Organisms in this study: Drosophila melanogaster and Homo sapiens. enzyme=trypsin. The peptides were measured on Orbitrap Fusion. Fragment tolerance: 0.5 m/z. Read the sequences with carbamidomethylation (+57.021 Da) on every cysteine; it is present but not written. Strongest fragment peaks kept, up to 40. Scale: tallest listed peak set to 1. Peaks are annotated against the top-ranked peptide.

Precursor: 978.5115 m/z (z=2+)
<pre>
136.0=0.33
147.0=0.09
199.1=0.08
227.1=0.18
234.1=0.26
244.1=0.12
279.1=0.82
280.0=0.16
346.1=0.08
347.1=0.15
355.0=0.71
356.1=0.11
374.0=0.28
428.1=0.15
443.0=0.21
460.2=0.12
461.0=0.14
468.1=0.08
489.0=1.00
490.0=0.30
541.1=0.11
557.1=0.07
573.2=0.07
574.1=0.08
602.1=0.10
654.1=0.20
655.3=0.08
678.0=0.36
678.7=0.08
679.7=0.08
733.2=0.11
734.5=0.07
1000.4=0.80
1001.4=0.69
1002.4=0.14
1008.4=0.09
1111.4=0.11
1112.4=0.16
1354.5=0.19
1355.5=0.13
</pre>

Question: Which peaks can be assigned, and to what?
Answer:
  136.0 immonium Y
  147.0 y1
  234.1 y2
  346.1 a3
  347.1 y3
  374.0 b3
  460.2 y4
  461.0 a4
  489.0 b4
  490.0 b4 isotope
  573.2 y5
  574.1 a5
  602.1 b5
  678.0 y12++
  733.2 y6
  734.5 y13++
  1000.4 y9
  1111.4 y10-NH3
  1354.5 y12
  1355.5 y12 isotope

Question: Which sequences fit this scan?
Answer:
* (pyro)-QVYDLPEQPGLCLLLSK, firm, 99%

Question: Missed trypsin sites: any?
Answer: No missed sites.

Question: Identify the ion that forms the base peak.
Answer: The ion at m/z 489.0 is b4, corresponding to the first 4 residues (QVYD), charge 1+.

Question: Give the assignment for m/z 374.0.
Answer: The ion b3 accounts for m/z 374.0: the first 3 residues (QVY), charge 1+.

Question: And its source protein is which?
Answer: Bifunctional phosphoribosylaminoimidazole carboxylase/phosphoribosylaminoimidazole succinocarboxamide synthetase (Paics, Q9I7S8, Drosophila melanogaster), residues 25 to 41.